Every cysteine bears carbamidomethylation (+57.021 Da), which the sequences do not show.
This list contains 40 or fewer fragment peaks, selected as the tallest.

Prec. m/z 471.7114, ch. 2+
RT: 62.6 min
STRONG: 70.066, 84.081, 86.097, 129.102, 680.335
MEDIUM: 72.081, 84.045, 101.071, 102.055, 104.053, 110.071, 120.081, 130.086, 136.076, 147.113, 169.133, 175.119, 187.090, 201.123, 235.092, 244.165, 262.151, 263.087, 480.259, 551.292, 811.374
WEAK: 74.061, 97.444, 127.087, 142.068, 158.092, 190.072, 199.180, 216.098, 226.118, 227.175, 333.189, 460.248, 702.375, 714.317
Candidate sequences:
1) MMEAFASR (high)
Formula: C39H63N11O12S2
Error: -1.8 ppm
Matched intensity: 33%
Bond coverage: 7 of 7
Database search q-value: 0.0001
Taxon: Mus musculus
Order taken from the database: none
Identified fragments: imm. E-H2O 84.045; imm. E 102.055; imm. M 104.053; imm. F 120.081; y1-NH3+ 158.092; y1+ 175.119; a2+ 235.092; y2+ 262.151; b2+ 263.087; y3+ 333.189; y4+ 480.259; y5+ 551.292; y6+ 680.335; y7+ 811.374

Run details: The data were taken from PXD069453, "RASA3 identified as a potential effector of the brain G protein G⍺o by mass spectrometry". Source species: Mus musculus. Sample conditions: material: whole brain lysate immunoprecipitate; treatment: anti-Gαo IP, GDP; dose: 100 µM nucleotide; extract: gel plug in-gel tryptic digest. The protease here was trypsin. Instrument = Q Exactive Plus; fragmentation = HCD.